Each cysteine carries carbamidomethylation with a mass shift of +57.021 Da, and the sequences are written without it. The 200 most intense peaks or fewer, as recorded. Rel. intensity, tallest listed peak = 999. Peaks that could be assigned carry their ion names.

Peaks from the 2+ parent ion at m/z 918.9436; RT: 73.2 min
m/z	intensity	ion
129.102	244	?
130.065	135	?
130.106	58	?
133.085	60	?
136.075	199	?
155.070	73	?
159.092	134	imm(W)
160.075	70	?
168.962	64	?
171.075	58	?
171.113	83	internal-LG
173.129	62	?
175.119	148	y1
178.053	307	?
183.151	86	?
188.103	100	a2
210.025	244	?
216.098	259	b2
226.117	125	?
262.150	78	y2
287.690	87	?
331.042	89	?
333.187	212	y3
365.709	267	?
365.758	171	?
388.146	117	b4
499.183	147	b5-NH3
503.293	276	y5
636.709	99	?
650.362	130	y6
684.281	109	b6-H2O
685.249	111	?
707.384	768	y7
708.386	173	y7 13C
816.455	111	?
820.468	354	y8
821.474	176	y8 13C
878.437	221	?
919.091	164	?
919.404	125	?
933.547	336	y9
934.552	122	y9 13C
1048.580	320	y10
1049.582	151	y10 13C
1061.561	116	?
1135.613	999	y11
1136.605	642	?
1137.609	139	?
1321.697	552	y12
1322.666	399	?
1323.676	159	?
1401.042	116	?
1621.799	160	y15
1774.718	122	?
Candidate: NTGDQWSDLLGFAVASR, 99%
Modified residues: none; Molecular formula: C80H121N23O27; Calculated mass: 1835.8802 Da; Precursor error: -4.1 ppm; Bonds covered: 13 of 16; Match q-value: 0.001; Specificity: one end was not made by the enzyme; Order not shown by the fragments: N1-T2, G3-D4, A13-V14

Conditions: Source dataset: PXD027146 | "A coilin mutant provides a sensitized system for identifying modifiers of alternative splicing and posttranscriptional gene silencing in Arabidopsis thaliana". The origin of the sample is Arabidopsis thaliana. Recorded for this sample: strain: Col-0; material: seedlings; time: 2 weeks old. Proteolysis was carried out with trypsin. Spectra were recorded on Q Exactive using HCD fragmentation.